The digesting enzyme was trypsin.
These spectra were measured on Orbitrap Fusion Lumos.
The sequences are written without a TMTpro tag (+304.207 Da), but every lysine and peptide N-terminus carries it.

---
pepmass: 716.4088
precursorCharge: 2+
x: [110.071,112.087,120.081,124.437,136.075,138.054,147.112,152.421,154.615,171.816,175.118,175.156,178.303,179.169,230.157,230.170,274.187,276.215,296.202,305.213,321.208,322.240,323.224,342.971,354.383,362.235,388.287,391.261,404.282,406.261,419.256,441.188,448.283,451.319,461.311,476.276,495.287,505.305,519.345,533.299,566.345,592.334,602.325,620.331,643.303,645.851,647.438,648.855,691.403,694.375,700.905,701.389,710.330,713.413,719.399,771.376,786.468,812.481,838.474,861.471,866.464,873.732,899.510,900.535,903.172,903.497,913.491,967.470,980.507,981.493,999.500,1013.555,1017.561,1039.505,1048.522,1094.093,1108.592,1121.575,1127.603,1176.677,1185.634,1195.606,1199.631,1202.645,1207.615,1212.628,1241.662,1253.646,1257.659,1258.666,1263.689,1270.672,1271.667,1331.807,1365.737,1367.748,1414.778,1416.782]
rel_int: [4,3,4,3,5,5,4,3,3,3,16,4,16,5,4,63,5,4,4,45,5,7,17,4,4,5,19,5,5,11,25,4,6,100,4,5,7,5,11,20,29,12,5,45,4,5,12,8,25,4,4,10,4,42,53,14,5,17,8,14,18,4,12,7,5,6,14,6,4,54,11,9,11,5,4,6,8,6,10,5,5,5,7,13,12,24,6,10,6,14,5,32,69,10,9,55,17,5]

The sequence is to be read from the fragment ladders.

The precursor at m/z 716.4088, charge 2+, has a neutral mass of 1430.803 Da.

The y ions, taken from the C-terminus, build up from water plus a proton (19.018):
y1 451.319: +432.301 = K(+304.21)
y2 566.345: +115.026 = D
y3 713.413: +147.068 = F
y4 812.481: +99.068 = V
y5 899.510: +87.029 = S
y6 1013.555: +114.045 = N
Between the last y ion and the whole peptide (MH+): 418.26 = N with the terminal +304.21

b ladder, read from the N-terminal end, beginning with a proton (1.007):
b1 419.256: +418.249 = N with the terminal +304.21
b2 533.299: +114.043 = N
b3 620.331: +87.032 = S
b4 719.399: +99.068 = V
b5 866.464: +147.065 = F
b6 981.493: +115.029 = D
Step from the last b ion to MH+ less water: 432.31 = K(+304.21)

Record: peptide NNSVFDK, matched; mass 1430.801 Da, calculated.

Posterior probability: 0.99
Marked peaks:
451.319 y1+
981.493 b6+
719.399 b4+
620.331 b3+
305.213 intact tag
713.413 y3+
566.345 y2+
691.403 a4+
419.256 b1+
533.299 b2+
866.464 b5+
812.481 y4+
899.510 y5+
592.334 a3+
701.389 b4-H2O+
1013.555 y6+
838.474 a5+
391.261 a1+
602.325 b3-H2O+
505.305 a2+
120.081 immonium F